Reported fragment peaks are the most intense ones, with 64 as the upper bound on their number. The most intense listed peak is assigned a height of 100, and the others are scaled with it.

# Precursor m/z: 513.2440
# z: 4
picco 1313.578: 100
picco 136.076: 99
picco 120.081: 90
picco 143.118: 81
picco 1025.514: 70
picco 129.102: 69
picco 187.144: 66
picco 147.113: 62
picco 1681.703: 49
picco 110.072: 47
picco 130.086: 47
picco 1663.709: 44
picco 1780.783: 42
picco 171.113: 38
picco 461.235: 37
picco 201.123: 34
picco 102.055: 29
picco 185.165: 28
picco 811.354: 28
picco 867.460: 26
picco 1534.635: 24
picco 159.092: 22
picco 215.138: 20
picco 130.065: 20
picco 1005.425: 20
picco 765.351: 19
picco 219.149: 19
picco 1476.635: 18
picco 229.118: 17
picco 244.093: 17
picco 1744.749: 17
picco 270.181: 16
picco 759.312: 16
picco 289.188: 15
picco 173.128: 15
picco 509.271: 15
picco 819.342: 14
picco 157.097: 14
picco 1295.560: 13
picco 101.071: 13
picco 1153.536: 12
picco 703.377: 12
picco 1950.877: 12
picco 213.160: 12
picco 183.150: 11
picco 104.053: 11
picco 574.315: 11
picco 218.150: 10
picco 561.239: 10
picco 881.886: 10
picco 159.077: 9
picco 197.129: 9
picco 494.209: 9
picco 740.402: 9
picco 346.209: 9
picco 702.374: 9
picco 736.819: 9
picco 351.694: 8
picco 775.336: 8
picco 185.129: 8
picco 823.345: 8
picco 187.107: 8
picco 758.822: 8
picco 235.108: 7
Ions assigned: immonium Q (101.071) | immonium F (120.081) | a2 (129.102) | y1-NH3 (130.086) | immonium Y (136.076) | internal GI-CO (143.118) | y1 (147.113) | b2 (157.097) | internal GI (171.113) | internal IV-CO (185.165) | y2-NH3 (201.123) | internal IV (213.160) | y2 (218.150) | internal GDA (244.093) | b3 (270.181) | y3 (289.188) | y5 (461.235) | y15+++ (561.239) | y6 (574.315) | y14-H2O++ (758.822) | y14-NH3++ (759.312) | y16-H2O++ (881.886) | b12-H2O (1295.560) | b12 (1313.578) | b13 (1476.635) | y14 (1534.635) | y15-H2O (1663.709) | y15 (1681.703) | b16-NH3 (1744.749) | y16 (1780.783) | y18 (1950.877)
Match: VGIVFTDGRSQDYIGDAAK and a calcium ion in place of two protons (+37.947 Da), position not fixed by the fragments
Match probability: 90%
Protein match: Matrilin-1 (matn1, A5WWJ4)

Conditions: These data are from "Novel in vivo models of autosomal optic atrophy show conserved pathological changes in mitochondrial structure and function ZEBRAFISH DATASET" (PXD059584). Sample: Danio rerio. Sample conditions: material: larval heads. The proteins were cleaved with trypsin. The instrument in this experiment was Q Exactive. Fragment peaks have been charge-reduced to 1+ wherever their charge could be determined.